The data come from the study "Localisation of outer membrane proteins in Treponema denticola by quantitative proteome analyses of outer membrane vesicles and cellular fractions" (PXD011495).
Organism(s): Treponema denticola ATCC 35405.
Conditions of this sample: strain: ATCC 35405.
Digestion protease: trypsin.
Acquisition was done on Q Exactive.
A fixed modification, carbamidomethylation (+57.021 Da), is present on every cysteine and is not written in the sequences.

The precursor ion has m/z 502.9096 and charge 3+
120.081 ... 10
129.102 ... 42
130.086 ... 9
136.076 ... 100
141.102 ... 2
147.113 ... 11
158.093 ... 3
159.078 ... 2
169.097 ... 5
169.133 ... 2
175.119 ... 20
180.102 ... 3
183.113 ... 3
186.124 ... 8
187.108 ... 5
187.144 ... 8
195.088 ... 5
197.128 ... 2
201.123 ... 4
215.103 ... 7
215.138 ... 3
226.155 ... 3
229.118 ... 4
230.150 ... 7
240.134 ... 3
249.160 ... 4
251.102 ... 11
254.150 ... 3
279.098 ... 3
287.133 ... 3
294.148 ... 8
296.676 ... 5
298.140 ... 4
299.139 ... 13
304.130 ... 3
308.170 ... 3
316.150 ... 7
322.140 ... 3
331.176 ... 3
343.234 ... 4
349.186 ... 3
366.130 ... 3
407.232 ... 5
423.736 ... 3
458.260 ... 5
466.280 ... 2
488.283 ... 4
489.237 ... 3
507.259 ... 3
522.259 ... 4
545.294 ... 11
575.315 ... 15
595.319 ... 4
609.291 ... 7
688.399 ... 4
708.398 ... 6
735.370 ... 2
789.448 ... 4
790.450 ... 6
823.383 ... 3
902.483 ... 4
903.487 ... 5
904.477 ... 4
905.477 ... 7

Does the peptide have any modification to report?
Yes. The peptide carries the following: oxidation on M12.

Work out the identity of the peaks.
mz,ion
147.113,y1 +K
294.148,y2 +M(+15.99)
407.232,y3 +L
522.259,y4 +D
609.291,y5 +S
186.124,b2 +GK
349.186,b3 +Y
507.259,b5 +GT
735.370,b7 +ID
129.102,y1-18
130.086,y1-17
230.150,y2-64
343.234,y3-64
458.260,y4-64
545.294,y5-64
823.383,y7-64
169.097,b2-17
331.176,b3-18
304.130,internal-YGT-18
322.140,internal-YGT
366.130,internal-DYS
136.076,immonium Y

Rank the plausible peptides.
{"GKYGTIDYSDLM(+15.99)K": "99%"}
Likely co-fragmented peptide: VDTLSAIER, charge 2, m/z 502.27; its peaks: y1 175.119, b2 215.103, b3 316.150, y4 488.283, y5 575.315, y6 688.399, y7 789.448, y8 904.477